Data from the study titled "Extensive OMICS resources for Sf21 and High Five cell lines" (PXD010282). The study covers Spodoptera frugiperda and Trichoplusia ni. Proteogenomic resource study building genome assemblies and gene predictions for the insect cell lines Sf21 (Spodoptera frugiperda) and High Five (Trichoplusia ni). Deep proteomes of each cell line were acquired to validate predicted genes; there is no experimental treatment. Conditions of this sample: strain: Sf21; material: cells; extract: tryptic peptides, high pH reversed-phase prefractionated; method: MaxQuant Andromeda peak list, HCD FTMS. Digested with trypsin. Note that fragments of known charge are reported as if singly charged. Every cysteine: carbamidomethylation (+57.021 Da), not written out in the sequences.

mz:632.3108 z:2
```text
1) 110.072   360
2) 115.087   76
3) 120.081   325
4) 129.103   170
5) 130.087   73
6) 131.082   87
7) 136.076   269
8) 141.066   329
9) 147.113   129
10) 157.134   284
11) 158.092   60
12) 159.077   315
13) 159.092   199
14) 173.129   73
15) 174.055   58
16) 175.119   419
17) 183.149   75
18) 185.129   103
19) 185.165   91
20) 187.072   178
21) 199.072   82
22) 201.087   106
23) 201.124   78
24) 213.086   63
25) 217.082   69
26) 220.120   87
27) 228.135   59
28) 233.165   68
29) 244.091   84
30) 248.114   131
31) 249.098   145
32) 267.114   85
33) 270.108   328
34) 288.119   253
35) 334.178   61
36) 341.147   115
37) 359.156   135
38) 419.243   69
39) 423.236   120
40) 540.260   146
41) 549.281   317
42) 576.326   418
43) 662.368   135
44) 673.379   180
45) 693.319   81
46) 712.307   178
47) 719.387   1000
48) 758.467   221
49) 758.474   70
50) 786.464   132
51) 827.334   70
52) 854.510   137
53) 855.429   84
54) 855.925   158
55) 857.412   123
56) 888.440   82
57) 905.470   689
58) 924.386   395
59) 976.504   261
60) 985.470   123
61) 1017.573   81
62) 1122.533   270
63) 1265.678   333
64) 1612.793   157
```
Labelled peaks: 175.119: y1 +R; 549.281: y4 +TCL; 662.368: y5 +I; 719.387: y6 +G; 905.470: y7 +W; 976.504: y8 +A; 159.077: b2 +AS; 288.119: b3 +E; 359.156: b4 +A; 158.092: y1-17; 888.440: y7-17; 141.066: b2-18; 270.108: b3-18; 341.147: b4-18; 131.082: a2; 199.072: int. SE-18; 201.087: int. EA; 217.082: int. SE; 159.092: W immonium
Candidate: ASEAWGITCLR (prob. 99%)
Intensity explained: 43%
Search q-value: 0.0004
Order not shown by the fragments: A1-S2, T8-L10